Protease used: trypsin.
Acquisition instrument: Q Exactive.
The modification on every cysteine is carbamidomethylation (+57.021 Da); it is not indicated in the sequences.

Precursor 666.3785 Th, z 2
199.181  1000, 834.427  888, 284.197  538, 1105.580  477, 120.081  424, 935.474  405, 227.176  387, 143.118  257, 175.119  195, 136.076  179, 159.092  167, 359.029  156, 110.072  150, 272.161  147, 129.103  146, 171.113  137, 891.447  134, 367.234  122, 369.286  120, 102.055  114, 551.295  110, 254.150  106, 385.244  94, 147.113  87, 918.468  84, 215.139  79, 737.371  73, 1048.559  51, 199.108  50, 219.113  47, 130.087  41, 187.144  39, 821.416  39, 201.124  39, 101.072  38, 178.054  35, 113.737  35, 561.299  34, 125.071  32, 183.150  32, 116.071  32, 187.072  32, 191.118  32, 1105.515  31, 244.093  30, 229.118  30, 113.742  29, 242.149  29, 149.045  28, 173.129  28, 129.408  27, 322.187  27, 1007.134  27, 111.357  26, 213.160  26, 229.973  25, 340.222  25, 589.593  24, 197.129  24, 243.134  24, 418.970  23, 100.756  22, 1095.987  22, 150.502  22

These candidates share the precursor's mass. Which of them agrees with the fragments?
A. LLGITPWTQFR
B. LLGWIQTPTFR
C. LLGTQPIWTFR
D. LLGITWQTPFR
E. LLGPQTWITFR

The answer is A. The b and y ion matches total 10 for A, 6 for B, 7 for C, 8 for D and 6 for E.

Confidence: almost certain
Peak annotations: 101.072 = immonium Q, 120.081 = immonium F, 143.118 = int(LG-CO), 159.092 = immonium W, 171.113 = int(LG), 175.119 = y1, 187.144 = int(IT-CO), 197.129 = int(IT-H2O), 199.108 = int(TP), 199.181 = a2, 215.139 = int(IT), 227.176 = b2, 254.150 = int(GIT-H2O), 272.161 = int(GIT), 284.197 = b3, 322.187 = y2, 385.244 = int(LGIT), 551.295 = y4, 737.371 = y5, 834.427 = y6, 935.474 = y7, 1048.559 = y8, 1105.580 = y9